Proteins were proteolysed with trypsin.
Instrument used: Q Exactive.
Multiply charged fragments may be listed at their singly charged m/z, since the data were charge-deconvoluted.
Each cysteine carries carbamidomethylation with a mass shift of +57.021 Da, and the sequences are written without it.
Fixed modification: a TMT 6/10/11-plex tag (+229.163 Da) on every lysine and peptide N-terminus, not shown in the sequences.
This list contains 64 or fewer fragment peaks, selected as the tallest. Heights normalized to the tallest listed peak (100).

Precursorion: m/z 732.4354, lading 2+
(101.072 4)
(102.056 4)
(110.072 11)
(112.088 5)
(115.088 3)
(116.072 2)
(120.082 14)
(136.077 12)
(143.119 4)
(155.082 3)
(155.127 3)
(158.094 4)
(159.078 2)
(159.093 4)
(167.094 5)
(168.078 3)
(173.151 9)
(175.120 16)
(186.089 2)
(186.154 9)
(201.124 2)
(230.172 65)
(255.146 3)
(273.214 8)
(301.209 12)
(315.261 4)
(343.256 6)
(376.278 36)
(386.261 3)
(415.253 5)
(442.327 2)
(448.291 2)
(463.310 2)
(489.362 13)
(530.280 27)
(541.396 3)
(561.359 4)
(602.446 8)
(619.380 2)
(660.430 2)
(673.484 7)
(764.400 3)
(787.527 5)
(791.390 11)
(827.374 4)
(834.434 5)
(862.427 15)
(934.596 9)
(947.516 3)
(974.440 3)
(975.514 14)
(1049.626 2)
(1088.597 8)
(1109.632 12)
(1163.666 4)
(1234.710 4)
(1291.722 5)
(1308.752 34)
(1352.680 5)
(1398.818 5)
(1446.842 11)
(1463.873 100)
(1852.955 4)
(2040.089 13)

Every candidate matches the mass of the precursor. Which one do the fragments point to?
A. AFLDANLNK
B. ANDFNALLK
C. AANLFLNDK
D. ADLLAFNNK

Candidate B. The matched b and y ions number 5 for A, 15 for B, 4 for C and 4 for D.

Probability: 99%
Fragment annotation:
  120.082 F immonium
  230.172 tag ion
  273.214 a1
  301.209 b1
  376.278 y1
  415.253 b2
  489.362 y2
  530.280 b3
  602.446 y3
  673.484 y4
  787.527 y5
  791.390 b5
  834.434 a6
  862.427 b6
  934.596 y6
  947.516 a7
  975.514 b7
  1049.626 y7
  1088.597 b8
  1163.666 y8
  1463.873 precursor